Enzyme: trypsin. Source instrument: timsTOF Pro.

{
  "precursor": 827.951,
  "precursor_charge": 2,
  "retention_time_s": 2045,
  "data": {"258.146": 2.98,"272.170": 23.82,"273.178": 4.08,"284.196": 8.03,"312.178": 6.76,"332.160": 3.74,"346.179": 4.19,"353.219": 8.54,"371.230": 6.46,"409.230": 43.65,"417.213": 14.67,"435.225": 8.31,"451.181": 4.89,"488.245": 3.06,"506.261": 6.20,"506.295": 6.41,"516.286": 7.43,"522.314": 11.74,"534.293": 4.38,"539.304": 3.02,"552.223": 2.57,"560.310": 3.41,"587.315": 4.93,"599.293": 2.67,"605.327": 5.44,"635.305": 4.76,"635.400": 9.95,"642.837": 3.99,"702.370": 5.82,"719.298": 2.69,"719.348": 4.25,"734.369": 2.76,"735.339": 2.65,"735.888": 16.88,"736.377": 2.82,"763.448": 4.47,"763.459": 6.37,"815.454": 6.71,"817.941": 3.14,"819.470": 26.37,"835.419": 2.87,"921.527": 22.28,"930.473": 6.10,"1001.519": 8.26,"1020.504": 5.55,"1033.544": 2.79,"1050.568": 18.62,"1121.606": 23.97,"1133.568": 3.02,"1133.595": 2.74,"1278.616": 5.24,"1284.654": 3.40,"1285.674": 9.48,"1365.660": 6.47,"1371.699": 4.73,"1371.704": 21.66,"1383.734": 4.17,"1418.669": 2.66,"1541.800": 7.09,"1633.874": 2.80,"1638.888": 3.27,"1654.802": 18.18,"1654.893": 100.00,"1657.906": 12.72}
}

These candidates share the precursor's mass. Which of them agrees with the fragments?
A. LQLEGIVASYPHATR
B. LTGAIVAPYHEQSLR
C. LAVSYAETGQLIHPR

Chosen: C (LAVSYAETGQLIHPR). Matched b and y ion counts: 2 for A, 2 for B and 22 for C.

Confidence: 0.99
Explained peaks: y2 = 272.17 | y3 = 409.23 | y4 = 522.31 | y5 = 635.40 | y6 = 763.46 | y8 = 921.53 | y9 = 1050.57 | y10 = 1121.61 | y11 = 1284.65 | y11²⁺ = 642.84 | y12 = 1371.70 | y13²⁺ = 735.89 | y14 = 1541.80 | b3 = 284.20 | b4 = 371.23 | b5 = 534.29 | b6 = 605.33 | b7 = 734.37 | b8 = 835.42 | b10 = 1020.50 | b11 = 1133.60 | b13 = 1383.73 | y9-NH3 = 1033.54 | b4-H2O = 353.22 | b5-H2O = 516.29 | b6-H2O = 587.32 | a5 = 506.30 | p = 1654.89 | internal AVS = 258.15 | internal SYAE = 451.18
Further peaks fit a co-eluting peptide: AFASGGYADLYNIHR, charge 2, m/z 827.90; its peaks: y2 = 312.18 | y4 = 539.30 | y5 = 702.37 | y6 = 815.45 | y7 = 930.47 | y8 = 1001.52 | y11 = 1278.62 | y12 = 1365.66